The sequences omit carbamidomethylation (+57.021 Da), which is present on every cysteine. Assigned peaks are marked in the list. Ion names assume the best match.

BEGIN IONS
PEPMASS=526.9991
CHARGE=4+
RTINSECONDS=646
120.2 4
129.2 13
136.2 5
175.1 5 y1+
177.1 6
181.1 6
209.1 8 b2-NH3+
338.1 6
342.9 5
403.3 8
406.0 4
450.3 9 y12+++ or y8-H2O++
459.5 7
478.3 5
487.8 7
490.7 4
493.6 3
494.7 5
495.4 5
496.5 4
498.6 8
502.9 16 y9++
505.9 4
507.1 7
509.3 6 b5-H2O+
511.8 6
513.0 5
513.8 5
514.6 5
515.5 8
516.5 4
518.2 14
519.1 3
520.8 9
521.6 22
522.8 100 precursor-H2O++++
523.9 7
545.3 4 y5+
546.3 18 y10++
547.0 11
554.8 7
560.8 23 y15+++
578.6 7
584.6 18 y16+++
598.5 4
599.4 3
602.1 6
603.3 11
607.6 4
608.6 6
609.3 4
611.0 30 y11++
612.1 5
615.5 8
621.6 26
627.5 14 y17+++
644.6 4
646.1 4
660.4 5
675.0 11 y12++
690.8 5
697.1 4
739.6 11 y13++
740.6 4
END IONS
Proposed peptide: QPEATTEKESSSERPEGSR - very strong
Calculated monoisotopic mass: 2103.9669 Da
Precursor mass error: +0.2 ppm
Explained intensity: 45%

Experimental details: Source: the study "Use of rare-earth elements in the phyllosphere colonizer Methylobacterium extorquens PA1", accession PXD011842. Sample source (organism): Methylorubrum extorquens PA1. Experimental condition: strain: PA1; material: bacterial cells; setting: in planta (Arabidopsis thaliana phyllosphere). The sample was digested using trypsin. Acquisition: HCD on Orbitrap Fusion. Fragment masses are of low resolution, good to about 0.5 m/z.